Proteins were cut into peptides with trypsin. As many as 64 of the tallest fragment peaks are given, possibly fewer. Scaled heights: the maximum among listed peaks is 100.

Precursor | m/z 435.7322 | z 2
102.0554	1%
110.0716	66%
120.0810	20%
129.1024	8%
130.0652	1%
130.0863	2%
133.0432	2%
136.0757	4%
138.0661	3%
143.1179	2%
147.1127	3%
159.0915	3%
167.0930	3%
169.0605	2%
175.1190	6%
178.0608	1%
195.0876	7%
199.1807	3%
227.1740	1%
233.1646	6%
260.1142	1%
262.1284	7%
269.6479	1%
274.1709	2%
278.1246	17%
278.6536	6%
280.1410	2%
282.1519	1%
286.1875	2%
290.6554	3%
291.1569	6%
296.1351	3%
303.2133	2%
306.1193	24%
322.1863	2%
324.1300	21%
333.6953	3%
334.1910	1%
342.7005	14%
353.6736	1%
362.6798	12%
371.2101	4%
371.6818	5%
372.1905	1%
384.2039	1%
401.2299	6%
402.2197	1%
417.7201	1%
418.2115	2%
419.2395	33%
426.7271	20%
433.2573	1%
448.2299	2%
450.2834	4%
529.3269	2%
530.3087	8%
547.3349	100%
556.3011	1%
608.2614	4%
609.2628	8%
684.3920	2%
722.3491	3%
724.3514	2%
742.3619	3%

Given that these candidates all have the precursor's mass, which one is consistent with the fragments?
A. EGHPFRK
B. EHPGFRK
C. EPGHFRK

Answer: A

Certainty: secure, 99%
Fragment matches:
102.06,a1
110.07,Imm-H
120.08,Imm-F
129.10,y1-H2O
130.09,y1-NH3
147.11,y1
167.09,GH-CO internal
169.06,b2-H2O
195.09,GH internal
274.17,y4++
286.19,y2-NH3
296.14,a3
303.21,y2
306.12,b3-H2O
324.13,b3
334.19,y5-NH3++
342.70,y5++
353.67,b6-H2O++
362.68,b6++
371.21,y6++
401.23,PFR internal
426.73,precursor-H2O++
433.26,y3-NH3
450.28,y3
529.33,y4-H2O
530.31,y4-NH3
547.33,y4
684.39,y5
724.35,b6